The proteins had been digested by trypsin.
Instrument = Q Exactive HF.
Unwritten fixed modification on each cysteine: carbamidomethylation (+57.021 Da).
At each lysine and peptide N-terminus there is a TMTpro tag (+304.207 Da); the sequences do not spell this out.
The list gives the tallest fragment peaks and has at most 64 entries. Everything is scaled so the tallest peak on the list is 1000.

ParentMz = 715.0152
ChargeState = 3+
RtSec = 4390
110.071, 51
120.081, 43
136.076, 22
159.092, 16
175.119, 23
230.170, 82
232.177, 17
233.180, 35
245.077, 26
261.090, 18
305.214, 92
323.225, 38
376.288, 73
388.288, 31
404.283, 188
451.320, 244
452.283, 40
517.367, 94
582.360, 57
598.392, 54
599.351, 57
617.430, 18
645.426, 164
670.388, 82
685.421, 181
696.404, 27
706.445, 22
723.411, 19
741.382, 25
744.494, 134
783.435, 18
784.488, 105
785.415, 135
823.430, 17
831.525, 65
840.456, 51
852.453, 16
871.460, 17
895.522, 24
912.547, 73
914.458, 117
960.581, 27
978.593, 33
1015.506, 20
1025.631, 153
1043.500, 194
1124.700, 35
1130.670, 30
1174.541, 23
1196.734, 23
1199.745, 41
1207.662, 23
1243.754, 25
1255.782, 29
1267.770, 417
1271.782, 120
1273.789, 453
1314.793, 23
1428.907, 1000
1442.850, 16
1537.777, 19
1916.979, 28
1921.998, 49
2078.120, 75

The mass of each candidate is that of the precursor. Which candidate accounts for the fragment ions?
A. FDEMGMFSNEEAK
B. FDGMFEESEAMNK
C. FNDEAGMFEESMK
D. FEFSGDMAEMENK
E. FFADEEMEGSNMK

E

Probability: 0.99
Fragment annotation: 451.320 = y1 +K, 582.360 = y2 +M, 696.404 = y3 +N, 783.435 = y4 +S, 840.456 = y5 +G, 452.283 = b1 +F, 599.351 = b2 +F, 670.388 = b3 +A, 785.415 = b4 +D, 914.458 = b5 +E, 1043.500 = b6 +E, 1174.541 = b7 +M, 823.430 = y5-NH3, 1015.506 = a6, 120.081 = imm F, 305.214 = cleaved tag
Another precursor seems to contribute: VLQVSFK, 2+, precursor 714.96. Ions: 517.367 = b2, 598.392 = y2, 645.426 = b3, 685.421 = y3, 744.494 = b4, 784.488 = y4, 831.525 = b5, 912.547 = y5, 978.593 = b6, 1025.631 = y6